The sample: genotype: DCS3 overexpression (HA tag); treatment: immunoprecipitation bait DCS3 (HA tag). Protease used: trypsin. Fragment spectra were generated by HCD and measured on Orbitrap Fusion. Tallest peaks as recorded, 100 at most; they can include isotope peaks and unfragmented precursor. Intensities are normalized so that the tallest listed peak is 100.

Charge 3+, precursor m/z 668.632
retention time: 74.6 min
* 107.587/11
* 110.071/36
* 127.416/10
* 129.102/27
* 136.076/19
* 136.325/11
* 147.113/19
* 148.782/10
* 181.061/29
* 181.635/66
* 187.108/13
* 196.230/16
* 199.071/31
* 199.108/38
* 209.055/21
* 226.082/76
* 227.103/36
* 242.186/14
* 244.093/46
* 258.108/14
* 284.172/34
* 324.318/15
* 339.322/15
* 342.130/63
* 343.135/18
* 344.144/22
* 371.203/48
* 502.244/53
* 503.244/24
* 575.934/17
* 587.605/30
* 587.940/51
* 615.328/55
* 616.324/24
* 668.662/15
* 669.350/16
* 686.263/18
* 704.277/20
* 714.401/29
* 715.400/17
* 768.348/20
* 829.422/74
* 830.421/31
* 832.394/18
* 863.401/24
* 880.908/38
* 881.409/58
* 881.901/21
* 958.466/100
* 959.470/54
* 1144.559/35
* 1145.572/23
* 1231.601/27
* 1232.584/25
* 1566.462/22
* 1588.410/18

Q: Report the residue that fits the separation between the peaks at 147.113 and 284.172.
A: Subtraction gives 137.059, which matches the residue mass of histidine (H) (137.059).

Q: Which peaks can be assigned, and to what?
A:
ion	m/z
y1+	147.113
y2+	284.172
y3+	371.203
y4+	502.244
y5+	615.328
y6+	714.401
y7+	829.422
y8+	958.466
y10+	1144.559
y11+	1231.601
y16++	880.908
y16+++	587.605
b2+	244.093
y1-H2O+	129.102
b2-H2O+	226.082
int SV	187.108
int PE-CO	199.108
int PE	227.103
int PED	342.130
int VED	344.144
imm H	110.071
int PED isotope	343.135
y4+ isotope	503.244
y16+++ isotope	587.940
y6+ isotope	715.400
y7+ isotope	830.421
y16++ isotope	881.409
y8+ isotope	959.470
y10+ isotope	1145.572

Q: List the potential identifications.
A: ENPEDSTSSVEDVLMSHK
Conf.: secure, 99%